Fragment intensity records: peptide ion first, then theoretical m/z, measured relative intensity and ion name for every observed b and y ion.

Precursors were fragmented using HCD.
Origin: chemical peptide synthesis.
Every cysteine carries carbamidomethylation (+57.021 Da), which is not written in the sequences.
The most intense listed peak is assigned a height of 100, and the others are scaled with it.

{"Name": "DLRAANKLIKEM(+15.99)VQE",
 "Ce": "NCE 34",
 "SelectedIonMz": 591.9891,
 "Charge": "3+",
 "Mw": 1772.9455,
 "x": [148.060,229.118,276.119,375.187,385.219,441.761,456.257,498.303,527.294,562.351,626.872,641.337,700.390,749.924,769.432,779.360,813.953,882.516,892.444,995.600,1005.529,1123.695],
 "i": [84,10,24,5,30,100,14,41,48,16,20,84,64,67,89,16,13,22,23,30,6,7],
 "ion": ["y(1)","b(2)","y(2)","y(3)","b(3)","b(8)^2","b(4)","b(9)^2","b(5)","b(10)^2","b(11)^2","b(6)","b(12)^2","b(13)^2","b(7)","y(6)","b(14)^2","b(8)","y(7)","b(9)","y(8)","b(10)"]}

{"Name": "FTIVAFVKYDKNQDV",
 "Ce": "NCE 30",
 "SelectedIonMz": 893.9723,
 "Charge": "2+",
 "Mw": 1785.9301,
 "x": [118.086,249.123,361.172,362.207,461.276,475.215,532.313,603.310,663.838,679.381,713.372,713.890,718.337,769.914,777.919,835.433,881.400,1009.495,1108.563,1184.635,1255.632,1312.730,1326.669,1425.737,1426.773,1538.821],
 "i": [6,100,17,54,57,11,37,34,23,17,37,37,31,31,14,31,57,77,49,14,69,11,77,31,23,11],
 "ion": ["y(1)","b(2)","y(3)","b(3)","b(4)","y(4)","b(5)","y(5)","y(11)^2","b(6)","y(12)^2","b(12)^2","y(6)","y(13)^2","b(13)^2","b(14)^2","y(7)","y(8)","y(9)","b(10)","y(10)","b(11)","y(11)","y(12)","b(12)","y(13)"]}

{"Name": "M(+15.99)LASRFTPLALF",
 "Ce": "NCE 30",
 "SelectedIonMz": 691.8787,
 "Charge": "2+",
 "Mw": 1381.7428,
 "x": [166.086,261.127,279.170,332.164,350.207,412.210,460.737,517.279,552.797,560.344,575.297,609.339,722.365,823.413,1033.550,1051.594,1104.587,1122.631,1217.671],
 "i": [25,13,52,7,3,23,47,71,80,14,2,6,4,49,25,4,100,7,9],
 "ion": ["y(1)","b(2)","y(2)","b(3)","y(3)","b(7)^2","b(8)^2","b(9)^2","b(10)^2","y(5)","b(5)","b(11)^2","b(6)","b(7)","b(9)","y(9)","b(10)","y(10)","b(11)"]}

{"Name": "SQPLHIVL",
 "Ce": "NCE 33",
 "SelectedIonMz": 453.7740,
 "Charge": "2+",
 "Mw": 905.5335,
 "x": [132.102,216.098,231.170,282.150,338.692,346.229,426.235,481.313,563.294,594.397,676.378,691.450,775.446],
 "i": [18,100,9,4,2,5,2,30,18,3,9,38,2],
 "ion": ["y(1)","b(2)","y(2)","b(5)^2","b(6)^2","y(6)^2","b(4)","y(4)","b(5)","y(5)","b(6)","y(6)","b(7)"]}

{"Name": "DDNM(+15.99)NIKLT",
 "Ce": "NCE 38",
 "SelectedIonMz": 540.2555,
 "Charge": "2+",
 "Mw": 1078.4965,
 "x": [120.066,231.061,233.150,345.104,361.245,425.229,474.329,492.139,588.372,606.182,719.266,735.407,849.450],
 "i": [100,32,41,28,71,3,9,29,10,19,21,8,4],
 "ion": ["y(1)","b(2)","y(2)","b(3)","y(3)","y(7)^2","y(4)","b(4)","y(5)","b(5)","b(6)","y(6)","y(7)"]}

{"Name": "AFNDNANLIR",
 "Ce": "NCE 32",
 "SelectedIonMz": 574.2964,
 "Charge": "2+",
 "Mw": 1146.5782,
 "x": [175.119,219.113,288.203,333.156,401.287,448.183,515.330,538.778,562.226,586.367,633.263,700.410,815.437,929.480,1076.548],
 "i": [26,25,17,3,13,2,26,2,1,33,1,44,42,100,2],
 "ion": ["y(1)","b(2)","y(2)","b(3)","y(3)","b(4)","y(4)","y(9)^2","b(5)","y(5)","b(6)","y(6)","y(7)","y(8)","y(9)"]}

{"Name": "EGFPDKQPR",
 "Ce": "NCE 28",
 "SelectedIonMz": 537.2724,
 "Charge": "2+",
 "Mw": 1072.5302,
 "x": [175.119,187.071,264.666,272.172,334.140,370.706,400.230,444.240,472.751,546.219,643.352,740.405,802.373,887.473],
 "i": [2,18,1,13,12,100,8,27,25,3,12,94,3,2],
 "ion": ["y(1)","b(2)","y(4)^2","y(2)","b(3)","y(6)^2","y(3)","y(7)^2","y(8)^2","b(5)","y(5)","y(6)","b(7)","y(7)"]}

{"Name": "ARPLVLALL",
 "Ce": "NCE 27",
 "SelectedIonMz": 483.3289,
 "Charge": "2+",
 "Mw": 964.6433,
 "x": [132.102,228.146,245.186,325.721,361.240,417.782,537.351,650.435,721.472,834.556],
 "i": [12,1,17,11,20,5,14,31,100,29],
 "ion": ["y(1)","b(2)","y(2)","b(6)^2","b(7)^2","b(8)^2","b(5)","b(6)","b(7)","b(8)"]}

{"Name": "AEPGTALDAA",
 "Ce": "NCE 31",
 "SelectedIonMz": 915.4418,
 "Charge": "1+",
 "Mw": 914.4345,
 "x": [161.092,201.087,276.119,456.209,527.246,640.330,715.362,755.357,826.394],
 "i": [3,3,3,5,12,8,100,4,7],
 "ion": ["y(2)","b(2)","y(3)","b(5)","b(6)","b(7)","y(8)","b(8)","b(9)"]}